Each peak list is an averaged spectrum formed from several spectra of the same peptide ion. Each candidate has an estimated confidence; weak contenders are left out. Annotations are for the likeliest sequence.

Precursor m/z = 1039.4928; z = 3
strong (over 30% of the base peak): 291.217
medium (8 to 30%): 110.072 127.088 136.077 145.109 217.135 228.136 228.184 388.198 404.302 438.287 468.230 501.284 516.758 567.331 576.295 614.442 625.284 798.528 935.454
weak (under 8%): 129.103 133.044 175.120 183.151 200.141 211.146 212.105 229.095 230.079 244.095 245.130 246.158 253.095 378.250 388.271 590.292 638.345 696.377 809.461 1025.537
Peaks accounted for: 291.217 (y1 +K[iTRAQ4plex]), 438.287 (y2 +F), 567.331 (y3 +E), 696.377 (y4 +E), 809.461 (y5 +I), 1025.537 (y7 +TD), 388.198 (b2 +[iTRAQ4plex]-NE), 501.284 (b3 +L), 638.345 (b4 +H), 935.454 (b7-H3PO4), 468.230 (b7-H3PO4^2), 516.758 (b8-H3PO4^2), 590.292 (b9-H3PO4^2), 200.141 (NI-CO internal), 217.135 (PF-CO internal), 228.136 (NI internal), 229.095 (NN internal), 245.130 (PF internal), 110.072 (Imm-H), 133.044 (Imm-C(cam)), 145.109 (whole tag)
Peptide call: [iTRAQ4plex]-NELHNNS[Phospho]PFLIC[Carbamidomethyl]SNNITDIEEFK[iTRAQ4plex]
Reliability: 99%
Could also be: none close
Explained intensity: 64%
Backbone bonds with an ion: 9 of 22
Residues whose order the peaks leave open: N1-E2, N5-I16, T17-D18

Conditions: The sample was prepared from Plasmodium falciparum. The fragments were produced by HCD.